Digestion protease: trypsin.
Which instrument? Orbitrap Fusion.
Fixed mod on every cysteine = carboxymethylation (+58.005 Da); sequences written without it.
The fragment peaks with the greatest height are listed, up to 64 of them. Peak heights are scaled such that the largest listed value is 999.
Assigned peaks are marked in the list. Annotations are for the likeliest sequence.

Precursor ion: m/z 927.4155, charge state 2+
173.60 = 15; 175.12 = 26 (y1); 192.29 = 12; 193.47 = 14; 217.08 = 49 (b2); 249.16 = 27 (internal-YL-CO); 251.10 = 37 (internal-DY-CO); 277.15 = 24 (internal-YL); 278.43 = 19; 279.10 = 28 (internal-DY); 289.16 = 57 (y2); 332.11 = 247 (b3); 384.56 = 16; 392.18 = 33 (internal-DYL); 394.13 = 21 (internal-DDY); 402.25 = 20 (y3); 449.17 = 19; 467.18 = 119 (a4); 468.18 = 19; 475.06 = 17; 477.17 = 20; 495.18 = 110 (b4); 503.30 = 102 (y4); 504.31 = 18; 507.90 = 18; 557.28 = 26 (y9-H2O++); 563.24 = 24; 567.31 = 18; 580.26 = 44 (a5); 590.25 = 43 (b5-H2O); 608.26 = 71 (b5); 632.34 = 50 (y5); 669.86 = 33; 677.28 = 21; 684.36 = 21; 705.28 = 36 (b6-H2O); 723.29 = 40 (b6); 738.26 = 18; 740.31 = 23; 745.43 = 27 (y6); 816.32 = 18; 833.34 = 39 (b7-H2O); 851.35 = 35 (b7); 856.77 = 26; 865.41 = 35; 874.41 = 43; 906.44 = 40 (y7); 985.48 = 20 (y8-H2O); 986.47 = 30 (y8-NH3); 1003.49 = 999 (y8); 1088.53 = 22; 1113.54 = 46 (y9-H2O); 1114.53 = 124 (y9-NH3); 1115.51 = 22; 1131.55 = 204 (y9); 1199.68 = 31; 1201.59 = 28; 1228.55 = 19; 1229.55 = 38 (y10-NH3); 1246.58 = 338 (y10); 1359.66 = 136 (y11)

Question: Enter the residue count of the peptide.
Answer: Peptide length = 15 residues.

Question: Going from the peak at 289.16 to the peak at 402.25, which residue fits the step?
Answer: Peak-to-peak difference 113.09; matches leucine or isoleucine (L/I), residue mass 113.08.

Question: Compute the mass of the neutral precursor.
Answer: 1852.816 Da, the result of (m/z minus 1.00728) times 2.

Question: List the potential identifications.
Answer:
1. TDDYLDQPCLETINR: 0.99

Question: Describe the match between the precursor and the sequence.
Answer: Calc. m/z 927.4147, error +0.8 ppm.

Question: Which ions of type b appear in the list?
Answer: b2, b3, b4, b5, b6 and b7.

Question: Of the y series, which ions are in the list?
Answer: y1, y2, y3, y4, y5, y6, y7, y8, y9, y10 and y11.